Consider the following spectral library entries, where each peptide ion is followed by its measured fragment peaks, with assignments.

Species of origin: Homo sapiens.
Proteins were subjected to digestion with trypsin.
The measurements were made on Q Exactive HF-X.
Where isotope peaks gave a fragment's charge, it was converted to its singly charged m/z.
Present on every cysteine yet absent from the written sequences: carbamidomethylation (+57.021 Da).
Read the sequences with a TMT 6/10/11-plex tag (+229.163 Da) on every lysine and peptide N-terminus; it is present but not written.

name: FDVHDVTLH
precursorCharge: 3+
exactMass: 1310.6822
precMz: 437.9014
moz: [110.061, 110.071, 120.081, 156.077, 159.092, 166.061, 175.119, 176.160, 181.108, 187.108, 188.160, 191.118, 207.113, 209.140, 215.103, 220.108, 230.170, 237.135, 248.181, 251.150, 253.093, 269.161, 298.140, 316.150, 334.152, 343.254, 349.244, 352.161, 367.229, 370.208, 376.275, 377.239, 394.265, 411.223, 420.281, 421.711, 430.283, 435.198, 453.209, 456.338, 469.277, 491.262, 492.266, 534.267, 548.283, 563.339, 566.293, 571.365, 584.304, 591.334, 631.445, 700.398, 721.363, 728.393, 771.435, 825.409, 843.420, 874.581, 914.493, 942.486, 1005.618, 1025.526, 1093.656, 1164.693]
relInt: [1, 100, 18, 64, 1, 4, 2, 1, 1, 4, 1, 4, 1, 1, 4, 2, 13, 5, 3, 3, 9, 7, 6, 5, 2, 3, 3, 6, 1, 3, 4, 8, 1, 1, 5, 1, 1, 4, 2, 2, 1, 2, 77, 1, 1, 6, 2, 2, 4, 28, 2, 4, 8, 13, 4, 1, 49, 2, 3, 2, 1, 5, 5, 2]
assignment: [null, "Imm-H", "Imm-F", "y1+", null, null, null, null, null, "internal-DV-CO", null, null, null, "internal-VH-CO", "internal-DV", null, "cleaved tag", "internal-VH", null, "y2-H2O+", "internal-HD", "y2+", "internal-DVT-H2O", "internal-DVT", null, null, "a1+", "internal-DVH", null, "y3+", null, "b1+", null, null, null, null, null, null, "internal-HDVT", null, "y4+", null, "b2+", null, null, "a3+", "y5-H2O+", null, "y5+", "b3+", null, "a4+", "y6+", "b4+", null, "b5-H2O+", "b5+", null, "a6+", "b6+", null, "b7-H2O+", null, null]
ID confidence: 99%

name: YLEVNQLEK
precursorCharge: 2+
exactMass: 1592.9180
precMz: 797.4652
moz: [110.071, 120.081, 136.076, 159.133, 175.156, 176.160, 188.160, 229.167, 230.170, 243.109, 243.134, 248.181, 301.207, 301.243, 313.244, 329.238, 330.270, 342.177, 349.243, 358.229, 365.239, 376.276, 377.239, 393.233, 473.328, 478.322, 487.308, 505.318, 506.318, 607.366, 618.403, 635.361, 652.333, 702.379, 706.434, 729.434, 734.429, 746.461, 751.455, 788.465, 805.482, 820.477, 843.479, 848.472, 860.505, 865.499, 948.534, 959.573, 976.531, 1043.577, 1070.600, 1088.614, 1184.621, 1201.702, 1218.657, 1235.671, 1243.788, 1364.763, 1400.908, 1417.788, 1418.775, 1435.798, 1576.904, 1593.928]
relInt: [2, 1, 1, 3, 3, 8, 8, 2, 93, 2, 2, 7, 1, 6, 2, 5, 2, 2, 3, 2, 16, 33, 5, 35, 3, 6, 2, 14, 17, 7, 12, 38, 4, 2, 3, 2, 14, 7, 1, 2, 1, 1, 2, 11, 16, 5, 4, 10, 14, 2, 2, 15, 1, 10, 8, 2, 2, 5, 7, 2, 9, 46, 8, 100]
assignment: [null, null, "Imm-Y", null, null, null, null, null, "cleaved tag", "internal-NQ", "internal-LE", null, null, null, null, null, null, "internal-VNQ", null, null, "a1+", "y1+", null, "b1+", null, "a2+", "y2-H2O+", "y2+", "b2+", "a3+", "y3+", "b3+", null, null, "a4+", "y4-NH3+", "b4+", "y4+", null, "precursor-H2O++", null, "a5+", "y5-NH3+", "b5+", "y5+", null, "a6+", "y6+", "b6+", null, "y7-H2O+", "y7+", null, "y8+", "b8+", null, null, null, null, null, null, null, null, "precursor+"]
ID confidence: 99%